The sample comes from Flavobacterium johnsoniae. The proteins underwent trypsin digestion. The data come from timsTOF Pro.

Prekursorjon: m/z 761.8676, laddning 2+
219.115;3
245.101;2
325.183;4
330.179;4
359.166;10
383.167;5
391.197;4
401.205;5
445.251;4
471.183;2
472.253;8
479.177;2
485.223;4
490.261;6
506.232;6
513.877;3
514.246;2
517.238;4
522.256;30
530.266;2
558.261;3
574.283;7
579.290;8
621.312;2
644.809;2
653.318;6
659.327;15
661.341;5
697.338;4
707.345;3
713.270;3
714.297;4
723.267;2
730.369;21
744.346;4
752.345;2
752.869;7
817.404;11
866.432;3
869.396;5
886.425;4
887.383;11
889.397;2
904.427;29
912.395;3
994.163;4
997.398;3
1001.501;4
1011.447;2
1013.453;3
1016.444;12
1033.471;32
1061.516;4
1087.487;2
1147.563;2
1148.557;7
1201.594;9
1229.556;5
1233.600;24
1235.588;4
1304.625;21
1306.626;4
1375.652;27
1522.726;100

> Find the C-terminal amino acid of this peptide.
Lysine [K].

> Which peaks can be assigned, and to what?
y5+	659.327
y6+ +A	730.369
y7+ +S	817.404
y8+ +S	904.427
y9+ +E	1033.471
y9++	517.238
y11+ +SI	1233.600
y12+ +A	1304.625
y13+ +A	1375.652
b2+ +FA	219.115
b5+ +ASI	490.261
b11++	558.261
b12+ +N	1229.556
y3-NH3+	391.197
y8-H2O+	886.425
y9-NH3+	1016.444
b4-H2O+	359.166
b5-H2O+	472.253
precursor-H2O++	752.869
precursor+	1522.726
int(SSAH)	383.167
int(ASIE)	401.205

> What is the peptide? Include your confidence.
FAASIESSAHNNFK
Reliability: almost certain, 99%

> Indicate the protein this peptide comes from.
Enoyl-[acyl-carrier protein] reductase II (SAMN05444388_105137, A0A1M5NVB5), residues 195 to 208 (shared; other genes: 1).

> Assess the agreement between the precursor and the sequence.
Referenced to the computed m/z of 761.8679, the error is -0.4 ppm.